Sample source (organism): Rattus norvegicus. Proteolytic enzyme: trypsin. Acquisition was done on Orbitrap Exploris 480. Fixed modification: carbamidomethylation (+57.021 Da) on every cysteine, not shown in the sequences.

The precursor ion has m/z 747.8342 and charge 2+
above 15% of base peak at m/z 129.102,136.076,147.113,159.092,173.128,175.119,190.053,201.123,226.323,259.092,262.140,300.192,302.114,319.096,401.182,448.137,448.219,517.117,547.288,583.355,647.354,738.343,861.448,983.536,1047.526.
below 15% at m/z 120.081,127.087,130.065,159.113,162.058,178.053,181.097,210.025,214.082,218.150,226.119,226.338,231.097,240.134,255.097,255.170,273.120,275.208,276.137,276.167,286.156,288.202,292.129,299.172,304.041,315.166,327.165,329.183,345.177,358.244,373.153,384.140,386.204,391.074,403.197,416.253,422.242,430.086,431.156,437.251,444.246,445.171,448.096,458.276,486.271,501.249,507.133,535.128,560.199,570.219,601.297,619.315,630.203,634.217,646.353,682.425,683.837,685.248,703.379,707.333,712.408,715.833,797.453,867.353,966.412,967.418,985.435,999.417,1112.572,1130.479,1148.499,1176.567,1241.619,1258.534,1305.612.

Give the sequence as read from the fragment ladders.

The precursor is at m/z 747.8342, its charge is 2+, and its neutral mass is 1493.654 Da.

Beginning at water plus a proton (19.018), read the y ions from the C-terminus:
y1 147.113: +128.095 = K
y2 275.208: +128.095 = K
y3 422.242: +147.034 = M(+15.99)
y5 647.354: +225.112 = maybe P + Q; order not shown
y7 861.448: +214.094 = maybe D + V; order not shown
y8 1047.526: +186.078 = W
y9 1176.567: +129.041 = E
y10 1305.612: +129.045 = E
The whole peptide (MH+) lies 189.05 above the last y ion, matching M(+15.99) with the terminal +42.01

b fragments, read from the N-terminus, starting with one proton (1.007):
b1 190.053: +189.046 = M(+15.99) with the terminal +42.01
b2 319.096: +129.043 = E
b3 448.137: +129.041 = E
b4 634.217: +186.080 = W

Combined: [Acetyl]-M[Oxidation]EEW<gap 214.094><gap 225.112>M[Oxidation]KK. These steps give only the mass of each gap.

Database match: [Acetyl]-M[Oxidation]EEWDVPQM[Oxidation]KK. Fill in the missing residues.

Gap 214.094 -> DV (214.095)
Gap 225.112 -> PQ (225.111)
The whole peptide comes to 1493.653 Da, against 1493.654 measured.

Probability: 99%
What each peak is:
y1-H2O: 129.102
y1: 147.113
imm W: 159.092
a1: 162.058
b1: 190.053
b2-CH4SO: 255.097
y2: 275.208
b2: 319.096
y3-CH4SO: 358.244
PQM[Oxidation] internal: 373.153
b3-CH4SO: 384.140
WDV internal: 401.182
y3: 422.242
EWD internal: 431.156
EEW internal: 445.171
b3: 448.137
PQM[Oxidation]K internal: 501.249
EEWD internal: 560.199
b4-CH4SO: 570.219
y5-CH4SO: 583.355
b4: 634.217
y5: 647.354
y6-CH4SO: 682.425
b5-CH4SO: 685.248
parent-CH4SO++: 715.833
y7-CH4SO: 797.453
y7: 861.448
y8-CH4SO: 983.536
y8: 1047.526
y9-CH4SO: 1112.572
y9: 1176.567
y10-CH4SO: 1241.619
y10: 1305.612